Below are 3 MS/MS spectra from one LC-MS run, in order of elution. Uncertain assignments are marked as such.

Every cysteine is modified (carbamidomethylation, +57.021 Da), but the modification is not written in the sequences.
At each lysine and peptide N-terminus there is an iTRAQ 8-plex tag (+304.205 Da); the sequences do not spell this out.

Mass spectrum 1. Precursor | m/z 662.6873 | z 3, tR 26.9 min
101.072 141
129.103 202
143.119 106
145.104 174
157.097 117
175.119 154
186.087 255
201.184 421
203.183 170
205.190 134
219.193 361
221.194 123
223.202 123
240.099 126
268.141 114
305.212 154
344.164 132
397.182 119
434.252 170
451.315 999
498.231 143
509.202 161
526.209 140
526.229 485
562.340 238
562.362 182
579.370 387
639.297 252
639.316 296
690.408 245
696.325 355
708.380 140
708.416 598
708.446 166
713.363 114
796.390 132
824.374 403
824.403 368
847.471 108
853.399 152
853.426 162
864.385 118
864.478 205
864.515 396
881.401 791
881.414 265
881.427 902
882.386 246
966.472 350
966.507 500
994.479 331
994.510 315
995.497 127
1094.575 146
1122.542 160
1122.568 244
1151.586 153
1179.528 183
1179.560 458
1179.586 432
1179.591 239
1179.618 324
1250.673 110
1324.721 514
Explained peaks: nothing assigned
Likeliest peptide: none found

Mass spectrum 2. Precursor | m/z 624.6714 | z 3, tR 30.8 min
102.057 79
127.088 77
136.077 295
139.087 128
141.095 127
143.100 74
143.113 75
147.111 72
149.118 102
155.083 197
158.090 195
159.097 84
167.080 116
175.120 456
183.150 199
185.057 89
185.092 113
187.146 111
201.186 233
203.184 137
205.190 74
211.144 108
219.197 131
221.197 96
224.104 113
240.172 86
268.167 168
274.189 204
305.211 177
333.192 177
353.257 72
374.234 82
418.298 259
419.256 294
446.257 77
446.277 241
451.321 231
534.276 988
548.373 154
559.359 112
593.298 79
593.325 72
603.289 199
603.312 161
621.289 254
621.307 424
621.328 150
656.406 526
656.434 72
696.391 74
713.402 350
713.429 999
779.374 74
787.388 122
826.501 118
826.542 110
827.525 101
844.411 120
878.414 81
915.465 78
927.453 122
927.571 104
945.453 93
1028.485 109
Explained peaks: nothing assigned
Likeliest peptide: unknown

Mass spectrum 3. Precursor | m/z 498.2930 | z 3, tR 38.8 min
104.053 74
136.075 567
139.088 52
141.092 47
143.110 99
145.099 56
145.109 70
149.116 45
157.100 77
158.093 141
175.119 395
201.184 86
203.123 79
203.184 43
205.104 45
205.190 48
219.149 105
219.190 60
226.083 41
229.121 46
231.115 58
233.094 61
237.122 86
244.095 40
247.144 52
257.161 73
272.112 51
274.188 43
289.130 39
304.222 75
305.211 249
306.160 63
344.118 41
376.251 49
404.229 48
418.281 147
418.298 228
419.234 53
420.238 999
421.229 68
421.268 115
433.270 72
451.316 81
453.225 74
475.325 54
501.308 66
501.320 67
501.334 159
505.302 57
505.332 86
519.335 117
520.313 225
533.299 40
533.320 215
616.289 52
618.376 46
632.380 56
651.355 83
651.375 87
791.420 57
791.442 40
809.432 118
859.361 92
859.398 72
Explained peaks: nothing assigned
Likeliest peptide: no confident match

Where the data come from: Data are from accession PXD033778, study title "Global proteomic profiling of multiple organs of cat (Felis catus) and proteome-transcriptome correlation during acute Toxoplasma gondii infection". Derived from Felis catus. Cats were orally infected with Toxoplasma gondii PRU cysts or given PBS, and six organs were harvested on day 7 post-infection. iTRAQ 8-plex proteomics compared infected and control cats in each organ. Recorded for this sample: time: 7 days post-infection. Proteins were proteolysed with trypsin. Acquired on TripleTOF 5600.